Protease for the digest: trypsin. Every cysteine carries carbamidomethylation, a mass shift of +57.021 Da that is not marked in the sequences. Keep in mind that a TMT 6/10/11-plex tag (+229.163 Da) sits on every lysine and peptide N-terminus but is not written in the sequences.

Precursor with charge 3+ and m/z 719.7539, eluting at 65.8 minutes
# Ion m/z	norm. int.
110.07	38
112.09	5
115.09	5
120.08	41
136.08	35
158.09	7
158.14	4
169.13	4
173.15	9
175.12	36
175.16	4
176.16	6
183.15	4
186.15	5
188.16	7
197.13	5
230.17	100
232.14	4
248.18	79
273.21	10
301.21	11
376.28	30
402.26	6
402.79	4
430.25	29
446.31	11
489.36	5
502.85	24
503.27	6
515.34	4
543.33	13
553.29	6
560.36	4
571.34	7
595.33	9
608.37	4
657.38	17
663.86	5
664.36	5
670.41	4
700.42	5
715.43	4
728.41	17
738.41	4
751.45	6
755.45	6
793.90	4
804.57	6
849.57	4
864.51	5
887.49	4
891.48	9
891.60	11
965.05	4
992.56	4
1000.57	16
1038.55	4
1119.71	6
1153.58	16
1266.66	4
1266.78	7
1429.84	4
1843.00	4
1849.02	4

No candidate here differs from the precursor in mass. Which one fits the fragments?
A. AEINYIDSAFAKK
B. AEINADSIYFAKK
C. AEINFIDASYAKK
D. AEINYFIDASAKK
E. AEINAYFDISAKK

AEINAYFDISAKK, option E.

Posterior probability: 0.99
Matched peaks: 376.28 (y1) | 804.57 (y3) | 402.79 (y3^2) | 891.60 (y4) | 446.31 (y4^2) | 502.85 (y5^2) | 1119.71 (y6) | 560.36 (y6^2) | 1266.78 (y7) | 1429.84 (y8) | 715.43 (y8^2) | 864.51 (y11^2) | 301.21 (b1) | 430.25 (b2) | 543.33 (b3) | 657.38 (b4) | 728.41 (b5) | 891.48 (b6) | 1038.55 (b7) | 1153.58 (b8) | 1266.66 (b9) | 273.21 (a1) | 402.26 (a2) | 515.34 (a3) | 700.42 (a5) | 120.08 (immonium F) | 136.08 (immonium Y) | 230.17 (tag ion)